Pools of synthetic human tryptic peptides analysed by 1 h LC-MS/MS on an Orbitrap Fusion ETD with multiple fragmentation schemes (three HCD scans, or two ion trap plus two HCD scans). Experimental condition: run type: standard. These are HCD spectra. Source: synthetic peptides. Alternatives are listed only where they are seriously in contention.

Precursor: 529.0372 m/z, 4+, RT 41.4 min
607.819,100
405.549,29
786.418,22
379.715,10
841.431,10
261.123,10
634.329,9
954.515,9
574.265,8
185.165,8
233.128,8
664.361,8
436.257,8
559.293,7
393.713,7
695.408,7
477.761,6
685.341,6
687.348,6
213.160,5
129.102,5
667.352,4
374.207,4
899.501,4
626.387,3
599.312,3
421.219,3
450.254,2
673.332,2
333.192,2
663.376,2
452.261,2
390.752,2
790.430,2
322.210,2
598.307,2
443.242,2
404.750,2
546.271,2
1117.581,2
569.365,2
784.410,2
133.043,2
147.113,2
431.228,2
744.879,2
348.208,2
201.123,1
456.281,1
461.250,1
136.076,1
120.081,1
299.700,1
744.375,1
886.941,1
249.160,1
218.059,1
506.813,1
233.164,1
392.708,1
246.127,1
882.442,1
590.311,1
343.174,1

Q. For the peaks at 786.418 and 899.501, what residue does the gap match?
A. The peaks are 113.083 apart, matching leucine or isoleucine (L/I) with residue mass 113.084.

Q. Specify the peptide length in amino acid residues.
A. 18 amino acid residues.

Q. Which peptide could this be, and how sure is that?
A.
#1 LVKDIGC[Carbamidomethyl]LPYLGVSHQWK, probability 99%

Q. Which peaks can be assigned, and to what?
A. {"y1-18": 129.102, "C(cam) immonium": 133.043, "Y immonium": 136.076, "y1": 147.113, "a2": 185.165, "b2": 213.160, "internal GC[Carbamidomethyl]": 218.059, "internal PY-28": 233.128, "internal PY": 261.123, "y2": 333.192, "y5^2": 343.174, "internal LPY": 374.207, "y6^2": 392.708, "b7^2": 393.713, "y10^3": 405.549, "y7^2": 421.219, "internal PYLG": 431.228, "y11^3": 443.242, "b8^2": 450.254, "b4": 456.281, "y3": 461.250, "y8^2": 477.761, "y9^2": 559.293, "b5": 569.365, "y4": 598.307, "y10^2": 607.819, "b6": 626.387, "y16^3": 634.329, "y11^2": 664.361, "y17^3": 667.352, "y5": 685.341, "y12^2": 744.375, "y12^2 13C": 744.879, "y6": 784.410, "b7": 786.418, "y7": 841.431, "y15^2": 886.941, "b8": 899.501, "y8": 954.515, "y9": 1117.581}